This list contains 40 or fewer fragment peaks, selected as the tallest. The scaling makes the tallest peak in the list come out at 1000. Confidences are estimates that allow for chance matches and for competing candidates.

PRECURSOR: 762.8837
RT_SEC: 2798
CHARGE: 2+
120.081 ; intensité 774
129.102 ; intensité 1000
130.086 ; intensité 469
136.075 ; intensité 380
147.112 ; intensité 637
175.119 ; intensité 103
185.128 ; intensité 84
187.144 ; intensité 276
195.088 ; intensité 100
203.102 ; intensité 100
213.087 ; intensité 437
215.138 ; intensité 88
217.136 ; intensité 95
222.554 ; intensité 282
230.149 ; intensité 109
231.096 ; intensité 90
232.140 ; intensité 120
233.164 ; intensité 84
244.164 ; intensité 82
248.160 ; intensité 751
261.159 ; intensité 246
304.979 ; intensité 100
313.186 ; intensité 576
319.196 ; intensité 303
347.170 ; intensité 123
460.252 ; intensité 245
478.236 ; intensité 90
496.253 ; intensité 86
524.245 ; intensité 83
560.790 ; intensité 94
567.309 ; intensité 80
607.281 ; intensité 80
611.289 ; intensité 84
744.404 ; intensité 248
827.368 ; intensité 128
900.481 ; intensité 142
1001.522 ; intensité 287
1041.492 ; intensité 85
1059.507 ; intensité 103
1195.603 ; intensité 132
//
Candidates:
- ETVGHTGYLTFATK - 0.99
Mods: none | Molecular formula: C69H105N17O22 | Precursor mass error: -6.0 ppm | Explained intensity: 72%
Fragment annotation: 129.102 is y1-H2O; 120.081 is F immonium; 248.160 is y2; 147.112 is y1; 130.086 is y1-NH3; 213.087 is b2-H2O; 136.075 is Y immonium; 319.196 is y3; 1001.522 is y9; 187.144 is int LT-CO; 900.481 is y8; 1195.603 is y11; 827.368 is b8-H2O; 230.149 is y2-H2O; 1059.507 is b10; 203.102 is a2; 195.088 is int GH; 560.790 is y10-H2O^2; 231.096 is b2; 215.138 is int LT; 1041.492 is b10-H2O; 524.245 is b5; 567.309 is y5; 607.281 is b6-H2O

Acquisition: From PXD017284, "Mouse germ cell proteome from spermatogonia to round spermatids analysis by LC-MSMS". Taxon: Mus musculus. Sample conditions: material: male germ cells; fraction: fraction 3. enzyme=trypsin. Fragmentation: HCD; instrument: Q Exactive HF.